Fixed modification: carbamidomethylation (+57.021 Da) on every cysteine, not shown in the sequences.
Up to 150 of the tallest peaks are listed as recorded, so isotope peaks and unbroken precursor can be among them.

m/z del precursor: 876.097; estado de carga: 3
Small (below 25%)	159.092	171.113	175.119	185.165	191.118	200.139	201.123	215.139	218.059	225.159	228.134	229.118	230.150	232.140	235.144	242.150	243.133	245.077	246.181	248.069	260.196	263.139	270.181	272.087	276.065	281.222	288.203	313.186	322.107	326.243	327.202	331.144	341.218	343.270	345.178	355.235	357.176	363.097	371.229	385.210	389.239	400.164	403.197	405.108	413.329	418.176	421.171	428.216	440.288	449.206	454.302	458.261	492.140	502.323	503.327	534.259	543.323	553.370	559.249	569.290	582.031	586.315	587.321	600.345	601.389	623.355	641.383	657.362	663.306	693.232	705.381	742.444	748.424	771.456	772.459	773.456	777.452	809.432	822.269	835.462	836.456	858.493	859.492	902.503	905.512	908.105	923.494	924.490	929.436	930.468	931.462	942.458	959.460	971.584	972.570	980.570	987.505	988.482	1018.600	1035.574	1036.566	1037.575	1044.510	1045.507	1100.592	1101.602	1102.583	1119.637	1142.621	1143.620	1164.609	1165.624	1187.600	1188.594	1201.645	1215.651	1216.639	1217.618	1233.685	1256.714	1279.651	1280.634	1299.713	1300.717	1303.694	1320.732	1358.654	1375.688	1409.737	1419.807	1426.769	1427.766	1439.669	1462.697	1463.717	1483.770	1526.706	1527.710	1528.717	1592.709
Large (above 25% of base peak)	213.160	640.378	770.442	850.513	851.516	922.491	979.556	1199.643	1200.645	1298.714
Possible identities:
  TKDLQAICGLSCDELSSM[Oxidation]VLELK [confident, 99%]
Modified residues: oxidation on M18; Formula: C109H188N28O40S3; Measured neutral mass: 2625.269 Da; Stretches of unproven order: T1-K2, L22-K23
Peak annotations:
- 922.491: y8
- 770.442: b7
- 858.493: y8-CH4SO
- 923.494: y8 M+1
- 1035.574: y9
- 835.462: y7
- 260.196: y2
- 389.239: y3
- 502.323: y4
- 371.229: y3-H2O
- 1100.592: b10
- 859.492: y8-CH4SO M+1
- 771.456: y7-CH4SO
- 1279.651: y11
- 331.144: int(ICG)
- 657.362: b6
- 987.505: b9
- 1526.706: y13
- 924.490: y8 M+2
- 1101.602: b10 M+1
- 363.097: int(SCD)
- 405.108: int(CDE)
- 428.216: int(DLQA)
- 1164.609: y10
- 601.389: y5
- 1439.669: y12
- 930.468: b8
- 1527.710: y13 M+1
- 586.315: b5
- 1187.600: b11
- 492.140: int(SCDE)
- 1215.651: y11-CH4SO
- 1188.594: b11 M+1
- 357.176: int(DLQ)
- 313.186: int(LQA)
- 230.150: b2
- 345.178: b3
- 587.321: b5 M+1
- 1528.717: y13 M+2
- 772.459: y7-CH4SO M+1
- 458.261: b4
- 569.290: b5-NH3
- 748.424: y6
- 322.107: int(SSM[Oxidation])
- 418.176: int(CGLS)
- 742.444: a7
- 503.327: y4 M+1
Probably mixed in: VLIQVGYEPLPPTIGR [z=2] - y1 175.119, b2 213.160, y2 232.140, b3 326.243, b4 454.302, y5 543.323, b5 553.370, y6 640.378, b7 773.456, y8 850.513, b8 902.503, y9 979.556, y10 1142.621, y11 1199.643, y12 1298.714, y13 1426.769

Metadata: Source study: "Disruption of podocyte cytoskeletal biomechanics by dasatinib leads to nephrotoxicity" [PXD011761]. Sample from Mus musculus. Lysates were immunoprecipitated with anti-phosphotyrosine beads, run on SDS-PAGE and digested in-gel with trypsin. Peptides were separated on a nanoLC C18 column (205 min gradient) and analysed on a Q Exactive in positive mode with data-dependent MS/MS. Recorded for this sample: strain: conditionally immortalized mouse podocyte line; material: differentiated podocytes (cultured cells); treatment: dasatinib; dose: 2 µM; time: 1 h treatment; extract: phosphotyrosine immunoprecipitation, in-gel trypsin digest. The digesting enzyme was trypsin. Measured on Q Exactive.